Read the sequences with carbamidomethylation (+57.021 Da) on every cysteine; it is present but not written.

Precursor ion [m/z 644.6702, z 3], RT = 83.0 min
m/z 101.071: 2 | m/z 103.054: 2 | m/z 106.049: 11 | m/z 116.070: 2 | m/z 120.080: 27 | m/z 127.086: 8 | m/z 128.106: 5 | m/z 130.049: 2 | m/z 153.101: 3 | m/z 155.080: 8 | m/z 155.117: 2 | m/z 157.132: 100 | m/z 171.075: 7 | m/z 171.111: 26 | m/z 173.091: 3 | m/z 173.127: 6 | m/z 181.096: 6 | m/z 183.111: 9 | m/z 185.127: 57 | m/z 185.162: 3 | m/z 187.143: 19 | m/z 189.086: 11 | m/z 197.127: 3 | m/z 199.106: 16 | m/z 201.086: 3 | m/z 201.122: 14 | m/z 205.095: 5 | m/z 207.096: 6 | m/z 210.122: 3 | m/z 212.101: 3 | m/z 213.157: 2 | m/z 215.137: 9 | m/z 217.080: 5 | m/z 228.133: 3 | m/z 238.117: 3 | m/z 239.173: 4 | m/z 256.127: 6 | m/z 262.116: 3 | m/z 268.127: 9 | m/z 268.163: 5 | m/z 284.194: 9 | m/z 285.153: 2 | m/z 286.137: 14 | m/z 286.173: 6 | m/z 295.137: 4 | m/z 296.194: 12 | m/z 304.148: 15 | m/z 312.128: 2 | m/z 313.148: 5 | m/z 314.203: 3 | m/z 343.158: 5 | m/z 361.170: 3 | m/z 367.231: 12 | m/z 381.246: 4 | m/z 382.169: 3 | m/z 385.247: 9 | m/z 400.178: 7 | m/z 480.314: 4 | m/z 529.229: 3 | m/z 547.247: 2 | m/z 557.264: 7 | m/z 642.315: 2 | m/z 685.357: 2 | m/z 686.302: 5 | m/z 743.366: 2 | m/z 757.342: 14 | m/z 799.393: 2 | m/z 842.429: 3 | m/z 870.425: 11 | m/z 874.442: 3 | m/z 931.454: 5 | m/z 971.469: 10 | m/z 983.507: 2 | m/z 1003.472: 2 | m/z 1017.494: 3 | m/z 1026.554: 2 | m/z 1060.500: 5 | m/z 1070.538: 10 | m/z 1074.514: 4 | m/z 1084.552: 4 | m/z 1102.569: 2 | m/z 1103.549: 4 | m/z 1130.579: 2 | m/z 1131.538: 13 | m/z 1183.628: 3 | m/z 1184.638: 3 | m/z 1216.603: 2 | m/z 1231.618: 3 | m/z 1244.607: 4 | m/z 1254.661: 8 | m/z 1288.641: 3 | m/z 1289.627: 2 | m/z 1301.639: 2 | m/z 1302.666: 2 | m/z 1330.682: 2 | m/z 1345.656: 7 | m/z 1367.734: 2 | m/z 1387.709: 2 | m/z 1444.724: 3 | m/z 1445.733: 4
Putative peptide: AIVTLAEGDRIDIFGGPTS (confidence 99%)
Modifications: none
Molecular formula: C85H138N22O29
Theoretical neutral mass: 1931.0000 Da
Cleavages seen: 10 of 18
Protein: Large ribosomal subunit protein uL23 (rplW, Q9L0D8)
Residues: 121-139
Neutral mass: 1930.989 Da
Stretches of unproven order: A1-I2, L5-R10, I11-D12, F14-G15
Labelled peaks:
106.049 → y1
120.080 → immonium F
127.086 → GP-CO internal
155.080 → GP internal
157.132 → a2
171.111 → PT-CO internal
173.091 → AE-CO internal
173.127 → VT-CO internal
181.096 → PT-H2O internal
183.111 → VT-H2O internal
185.127 → b2
187.143 → TL-CO internal
189.086 → y2-H2O
197.127 → TL-H2O internal
199.106 → PT internal
201.086 → AE internal
201.122 → VT internal
205.095 → FG internal
207.096 → y2
212.101 → GGP internal
213.157 → IV internal
215.137 → TL internal
238.117 → GPT-H2O internal
256.127 → GPT internal
262.116 → FGG internal
268.163 → TLA-H2O internal
284.194 → b3
286.137 → y3-H2O
286.173 → TLA internal
304.148 → y3
313.148 → GGPT internal
343.158 → y4-H2O
361.170 → y4
367.231 → b4-H2O
385.247 → b4
400.178 → y5-H2O
480.314 → b5-H2O
547.247 → y6-H2O
874.442 → y17 2+
1026.554 → b10
1216.603 → y12-H2O
1254.661 → b12
1367.734 → b13

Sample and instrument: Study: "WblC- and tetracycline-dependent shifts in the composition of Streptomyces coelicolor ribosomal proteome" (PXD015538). The sample was obtained from Streptomyces coelicolor A3(2). Sample conditions: strain: A3(2); material: 70S ribosome fraction; genotype: wild type; treatment: untreated. The enzyme used for digestion was trypsin. Spectra were acquired by HCD fragmentation; the instrument was Q Exactive.